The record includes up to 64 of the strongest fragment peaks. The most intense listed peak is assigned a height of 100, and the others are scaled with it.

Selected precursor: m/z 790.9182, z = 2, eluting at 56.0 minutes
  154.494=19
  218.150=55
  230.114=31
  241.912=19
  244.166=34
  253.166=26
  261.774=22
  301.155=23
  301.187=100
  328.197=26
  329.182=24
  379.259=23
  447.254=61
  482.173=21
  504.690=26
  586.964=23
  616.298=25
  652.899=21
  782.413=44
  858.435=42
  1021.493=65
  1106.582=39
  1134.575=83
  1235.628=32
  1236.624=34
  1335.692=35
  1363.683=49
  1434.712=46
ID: LREETQTYLTQAK
How sure: secure, 99%
Elemental formula: C68H113N19O24 | Monoisotopic mass: 1579.8206 Da | Mass error: +0.8 ppm | Intensity explained: 66% | Backbone bonds with an ion: 6 of 12 | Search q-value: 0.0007 | Organism: Aquifex aeolicus
Annotated peaks:
218.150: y2
230.114: internal-TQ
253.166: b2-NH3
328.197: y3-H2O
329.182: y3-NH3
447.254: y4
782.413: precursor-NH3 2+
858.435: b7
1021.493: b8
1106.582: a9
1134.575: b9
1235.628: b10
1236.624: b10 iso1
1335.692: a11
1363.683: b11
1434.712: b12

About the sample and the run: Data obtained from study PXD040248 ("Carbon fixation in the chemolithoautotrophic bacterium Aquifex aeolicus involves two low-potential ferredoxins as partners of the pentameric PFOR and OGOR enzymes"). The sample material stems from Aquifex aeolicus. Sample details: strain: VF5; material: cells; medium: SME mineral medium with thiosulfate under H2/CO2; time: late exponential phase; extract: total protein extract (5% SDS), S-Trap digestion. Peptides were produced with trypsin as the protease. Spectra from Q Exactive, fragmentation method HCD.